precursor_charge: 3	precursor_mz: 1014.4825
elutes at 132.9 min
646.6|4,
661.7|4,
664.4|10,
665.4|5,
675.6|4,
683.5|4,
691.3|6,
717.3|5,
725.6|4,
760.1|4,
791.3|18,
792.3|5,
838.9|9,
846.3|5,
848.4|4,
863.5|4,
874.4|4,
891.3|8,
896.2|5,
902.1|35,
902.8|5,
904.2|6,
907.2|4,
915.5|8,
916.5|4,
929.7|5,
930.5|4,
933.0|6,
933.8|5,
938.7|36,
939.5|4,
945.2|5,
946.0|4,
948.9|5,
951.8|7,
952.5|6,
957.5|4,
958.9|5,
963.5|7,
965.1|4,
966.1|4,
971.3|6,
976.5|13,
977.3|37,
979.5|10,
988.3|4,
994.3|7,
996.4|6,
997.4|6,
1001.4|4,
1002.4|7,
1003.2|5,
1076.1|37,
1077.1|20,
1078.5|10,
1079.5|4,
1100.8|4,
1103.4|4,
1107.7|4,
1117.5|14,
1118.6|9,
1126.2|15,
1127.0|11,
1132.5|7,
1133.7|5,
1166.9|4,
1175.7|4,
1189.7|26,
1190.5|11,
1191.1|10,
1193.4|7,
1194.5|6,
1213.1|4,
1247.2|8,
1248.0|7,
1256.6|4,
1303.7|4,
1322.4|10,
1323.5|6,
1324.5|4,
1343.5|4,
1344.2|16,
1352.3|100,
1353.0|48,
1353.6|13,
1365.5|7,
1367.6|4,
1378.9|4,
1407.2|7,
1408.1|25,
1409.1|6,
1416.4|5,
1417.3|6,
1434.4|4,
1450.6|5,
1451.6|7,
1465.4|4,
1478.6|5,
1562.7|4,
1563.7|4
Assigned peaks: 691.3 is y5+, 1078.5 is y8+ +YSH, 1193.4 is y9+ +D, 1322.4 is y10+ +E, 1450.6 is y11+ +Q, 838.9 is y13++ +LL, 1076.1 is y17++, 1189.7 is y19++ +NI, 1352.3 is y22++ +PLD, 902.1 is y22+++, 664.4 is b6+, 1365.5 is b12+, 1478.6 is b13+ +L, 665.4 is b6+ 13C, 1079.5 is y8+ 13C, 1194.5 is y9+ 13C, 1323.5 is y10+ 13C
Ranked matches:
1. IPQPLDNIGC(pam)QDLLQEDYSHC(cam)GWLR	70%

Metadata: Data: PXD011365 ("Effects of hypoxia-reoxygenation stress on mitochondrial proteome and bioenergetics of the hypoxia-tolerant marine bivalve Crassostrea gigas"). Origin (species): Magallana gigas. The sample: material: gill mitochondria; extract: phosphoprotein-enriched mitochondrial proteins. Proteolysis: trypsin. These are CID spectra. Fragment tolerance: 0.5 m/z.